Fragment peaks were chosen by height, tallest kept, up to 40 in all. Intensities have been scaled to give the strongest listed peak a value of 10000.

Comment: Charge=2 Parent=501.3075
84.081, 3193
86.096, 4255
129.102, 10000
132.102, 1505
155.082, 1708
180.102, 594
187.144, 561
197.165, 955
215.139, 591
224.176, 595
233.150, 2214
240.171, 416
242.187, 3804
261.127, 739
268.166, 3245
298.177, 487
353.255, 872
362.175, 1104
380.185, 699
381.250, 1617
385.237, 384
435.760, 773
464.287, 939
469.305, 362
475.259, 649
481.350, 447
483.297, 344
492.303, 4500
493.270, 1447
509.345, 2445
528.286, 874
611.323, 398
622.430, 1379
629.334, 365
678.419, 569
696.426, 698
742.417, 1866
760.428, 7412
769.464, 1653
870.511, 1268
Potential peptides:
#1 KLPGLLM[Oxidation]TI | high, 99%
PTMs: oxidation on M7 | Chemical formula: C46H84N10O12S | Calculated mass: 1000.5991 Da | Error: +1.4 ppm | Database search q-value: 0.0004 | Protein: Coatomer subunit beta (COPB1, P53618) | Order not fixed by the main ion series: K1-L2, P3-L5
Fragment assignments: imm(K-NH3) (84.08), imm(L/I) (86.10), y1 (132.10), int. PG (155.08), y2-H2O (215.14), b2-H2O (224.18), y2 (233.15), b2 (242.19), int. LM[Oxidation] (261.13), int. LPG (268.17), y3-H2O (362.18), y3 (380.19), int. LPGL (381.25), b7^2 (385.24), b8^2 (435.76), prec-CH4SO^2 (469.31), y4-H2O (475.26), a5 (481.35), prec-H2O^2 (492.30), y4 (493.27), b5 (509.35), int. PGLLM[Oxidation] (528.29), b6 (622.43), int. PGLLM[Oxidation]T (629.33), y7-CH4SO (696.43), y7-H2O (742.42), y7 (760.43), b7 (769.46), b8 (870.51)

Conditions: Material from Homo sapiens was analysed. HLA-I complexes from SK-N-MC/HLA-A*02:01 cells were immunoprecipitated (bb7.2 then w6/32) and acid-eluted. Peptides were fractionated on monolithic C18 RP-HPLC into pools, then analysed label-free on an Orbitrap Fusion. Sample conditions: run type: fraction series; strain: SK-N-MC expressing HLA-A*02:01; material: cells; health: Ewing sarcoma; treatment: interferon gamma; dose: 100 IU/mL; time: 24 h; extract: HLA class I peptides (bb7.2 immunoprecipitation); fraction: 7. The experiment did not involve protease digestion of the sample. Acquired on Orbitrap Fusion with HCD.